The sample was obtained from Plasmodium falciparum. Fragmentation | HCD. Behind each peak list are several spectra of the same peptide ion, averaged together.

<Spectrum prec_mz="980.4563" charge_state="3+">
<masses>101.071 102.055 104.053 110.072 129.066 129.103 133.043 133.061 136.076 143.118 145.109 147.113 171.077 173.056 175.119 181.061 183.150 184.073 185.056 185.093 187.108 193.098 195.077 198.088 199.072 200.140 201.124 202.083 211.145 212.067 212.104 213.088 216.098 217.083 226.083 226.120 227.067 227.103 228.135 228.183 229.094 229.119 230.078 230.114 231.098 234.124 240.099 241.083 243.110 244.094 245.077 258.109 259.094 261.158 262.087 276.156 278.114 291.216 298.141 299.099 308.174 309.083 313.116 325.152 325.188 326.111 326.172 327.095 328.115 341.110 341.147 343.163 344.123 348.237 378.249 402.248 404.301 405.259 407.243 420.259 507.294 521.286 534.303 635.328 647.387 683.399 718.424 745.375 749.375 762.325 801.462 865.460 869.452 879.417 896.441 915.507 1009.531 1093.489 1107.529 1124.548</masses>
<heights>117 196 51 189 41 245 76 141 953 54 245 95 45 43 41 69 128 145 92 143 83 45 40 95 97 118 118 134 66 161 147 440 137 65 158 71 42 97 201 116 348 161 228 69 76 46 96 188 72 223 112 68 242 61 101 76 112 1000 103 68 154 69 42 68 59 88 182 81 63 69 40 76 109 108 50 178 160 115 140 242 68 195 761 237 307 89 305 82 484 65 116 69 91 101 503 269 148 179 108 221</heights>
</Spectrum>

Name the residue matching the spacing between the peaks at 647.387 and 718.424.
The residue matching the gap of 71.037 is alanine (A), residue mass 71.037.

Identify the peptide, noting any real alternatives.
(itraq4)-YVNNNFLDGYNNDC(cam)INM(ox)AINEK(itraq4) 99%

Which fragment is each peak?
102.055 is imm E, 104.053 is imm M, 133.043 is imm C(cam), 136.076 is imm Y, 145.109 is intact tag, 291.216 is y1, 308.174 is b1, 344.123 is int(NND), 402.248 is y2-H2O, 407.243 is b2, 420.259 is y2, 521.286 is b3, 534.303 is y3, 635.328 is b4, 647.387 is y4, 718.424 is y5, 749.375 is b5, 801.462 is y6-CH4SO, 865.460 is y6, 879.417 is b6-NH3, 896.441 is b6, 915.507 is y7-CH4SO, 1009.531 is b7, 1107.529 is b8-NH3, 1124.548 is b8

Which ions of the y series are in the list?
y1, y2, y3, y4, y5 and y6.

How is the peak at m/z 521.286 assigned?
The ion at m/z 521.286 is b3, corresponding to the first 3 residues (YVN), charge 1+.

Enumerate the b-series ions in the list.
b1, b2, b3, b4, b5, b6, b7 and b8.